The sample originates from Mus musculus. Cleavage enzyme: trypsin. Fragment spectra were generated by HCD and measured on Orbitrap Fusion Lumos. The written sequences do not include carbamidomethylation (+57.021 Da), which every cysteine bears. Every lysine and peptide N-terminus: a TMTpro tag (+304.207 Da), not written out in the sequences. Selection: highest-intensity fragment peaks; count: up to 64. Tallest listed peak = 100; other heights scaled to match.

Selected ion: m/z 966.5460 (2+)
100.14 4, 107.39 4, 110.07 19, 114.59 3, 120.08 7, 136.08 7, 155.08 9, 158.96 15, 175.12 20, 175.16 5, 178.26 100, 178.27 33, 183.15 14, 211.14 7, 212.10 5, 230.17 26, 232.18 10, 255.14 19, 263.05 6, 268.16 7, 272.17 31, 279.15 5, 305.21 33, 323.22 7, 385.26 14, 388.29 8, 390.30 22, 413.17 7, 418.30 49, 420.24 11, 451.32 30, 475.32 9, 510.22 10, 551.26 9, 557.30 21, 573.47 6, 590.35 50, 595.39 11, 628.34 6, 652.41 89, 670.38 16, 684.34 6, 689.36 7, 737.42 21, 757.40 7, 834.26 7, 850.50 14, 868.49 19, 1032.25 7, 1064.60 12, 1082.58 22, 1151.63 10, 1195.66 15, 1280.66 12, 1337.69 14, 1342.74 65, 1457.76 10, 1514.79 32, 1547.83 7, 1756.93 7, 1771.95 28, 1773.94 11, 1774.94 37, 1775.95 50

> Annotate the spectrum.
175.12 is y1 | 272.17 is y2 | 385.26 is y3 | 595.39 is y5 | 652.41 is y6 | 868.49 is y8 | 1082.58 is y10 | 1195.66 is y11 | 1342.74 is y12 | 1457.76 is y13 | 1514.79 is y14 | 418.30 is b1 | 475.32 is b2 | 590.35 is b3 | 737.42 is b4 | 850.50 is b5 | 1064.60 is b7 | 1151.63 is b8 | 1280.66 is b9 | 1337.69 is b10 | 1547.83 is b12 | 255.14 is y2-NH3 | 390.30 is a1 | 155.08 is internal GP | 183.15 is internal PL-CO | 211.14 is internal PL | 268.16 is internal GPL | 120.08 is immonium F | 305.21 is whole tag

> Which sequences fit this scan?
IGDFIDVSEGPLIPR
Estimated confidence: 0.99